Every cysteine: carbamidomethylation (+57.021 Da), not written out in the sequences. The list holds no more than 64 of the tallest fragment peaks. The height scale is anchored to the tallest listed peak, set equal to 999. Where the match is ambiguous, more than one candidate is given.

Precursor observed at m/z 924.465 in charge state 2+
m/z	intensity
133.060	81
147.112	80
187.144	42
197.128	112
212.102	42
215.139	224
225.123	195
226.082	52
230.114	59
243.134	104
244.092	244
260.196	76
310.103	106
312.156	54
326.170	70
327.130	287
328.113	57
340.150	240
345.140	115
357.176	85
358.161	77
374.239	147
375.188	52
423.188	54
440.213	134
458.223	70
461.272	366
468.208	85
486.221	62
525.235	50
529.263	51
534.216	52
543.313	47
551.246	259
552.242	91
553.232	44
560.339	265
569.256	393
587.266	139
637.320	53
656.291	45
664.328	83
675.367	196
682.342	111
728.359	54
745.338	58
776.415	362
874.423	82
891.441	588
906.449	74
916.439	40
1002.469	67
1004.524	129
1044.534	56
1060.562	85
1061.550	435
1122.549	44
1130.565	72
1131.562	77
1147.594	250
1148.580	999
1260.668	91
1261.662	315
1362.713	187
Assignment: ELDQTISGLN(deam)TDVSNLK (very strong, 99%)
Modified residues: deamidation on N10; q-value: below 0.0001
Identified fragments: 147.112 y1; 260.196 y2; 374.239 y3; 461.272 y4; 560.339 y5; 675.367 y6; 776.415 y7; 891.441 y8; 1004.524 y9; 1061.550 y10; 1148.580 y11; 1261.662 y12; 1362.713 y13; 243.134 b2; 358.161 b3; 486.221 b4; 587.266 b5; 543.313 y5-NH3; 874.423 y8-NH3; 1130.565 y11-H2O; 225.123 b2-H2O; 340.150 b3-H2O; 468.208 b4-H2O; 569.256 b5-H2O; 682.342 b6-H2O; 215.139 a2; 458.223 a4; 212.102 internal-QT-H2O; 230.114 internal-QT; 244.092 internal-DQ; 327.130 internal-DQT-H2O; 345.140 internal-DQT; 357.176 internal-LDQ; 1131.562 y11-H2O isotope

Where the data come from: The biological source of the sample is Prevotella intermedia ATCC 25611 = DSM 20706. Experimental condition: strain: ATCC 25611. Proteolysis was carried out with trypsin. Source instrument: Orbitrap Fusion Lumos.